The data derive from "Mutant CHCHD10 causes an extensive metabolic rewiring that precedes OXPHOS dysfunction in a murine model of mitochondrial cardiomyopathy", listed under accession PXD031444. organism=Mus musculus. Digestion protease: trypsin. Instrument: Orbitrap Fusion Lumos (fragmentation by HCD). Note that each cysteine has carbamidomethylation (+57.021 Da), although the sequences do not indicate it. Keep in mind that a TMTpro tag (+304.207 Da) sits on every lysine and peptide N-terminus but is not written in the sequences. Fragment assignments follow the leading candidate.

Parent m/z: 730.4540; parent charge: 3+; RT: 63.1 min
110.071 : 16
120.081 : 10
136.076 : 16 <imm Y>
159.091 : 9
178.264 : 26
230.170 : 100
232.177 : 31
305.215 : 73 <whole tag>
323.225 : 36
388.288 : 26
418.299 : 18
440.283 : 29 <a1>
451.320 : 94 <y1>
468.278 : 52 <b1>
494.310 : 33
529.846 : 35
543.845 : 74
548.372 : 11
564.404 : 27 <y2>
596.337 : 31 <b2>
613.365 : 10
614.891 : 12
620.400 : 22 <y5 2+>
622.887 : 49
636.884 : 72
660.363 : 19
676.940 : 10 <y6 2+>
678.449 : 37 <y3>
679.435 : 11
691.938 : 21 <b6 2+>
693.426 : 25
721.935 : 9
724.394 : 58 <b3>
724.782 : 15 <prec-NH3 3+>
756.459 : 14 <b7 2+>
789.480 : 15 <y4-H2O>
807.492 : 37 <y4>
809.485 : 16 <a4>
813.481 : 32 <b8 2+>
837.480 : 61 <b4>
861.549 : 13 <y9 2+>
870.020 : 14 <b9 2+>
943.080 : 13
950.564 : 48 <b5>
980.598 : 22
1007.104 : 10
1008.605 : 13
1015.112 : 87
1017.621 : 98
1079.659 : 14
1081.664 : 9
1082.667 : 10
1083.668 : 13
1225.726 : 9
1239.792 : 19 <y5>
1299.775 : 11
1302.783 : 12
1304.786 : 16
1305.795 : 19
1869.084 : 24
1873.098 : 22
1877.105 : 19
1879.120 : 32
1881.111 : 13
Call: YQQLIKENLK
How sure: confident, 99%
Mods: only the fixed ones; Formula: C82[13C]21H172N18[15N]6O26; Theoretical neutral mass: 2188.3401 Da; Mass error: +0.0 ppm; Matched intensity: 41%; From protein: Methylmalonate-semialdehyde/malonate-semialdehyde dehydrogenase [acylating], mitochondrial (Aldh6a1, Q9EQ20); Protein positions: 108-117; Taxon: Mus musculus; Precursor neutral mass: 2188.340 Da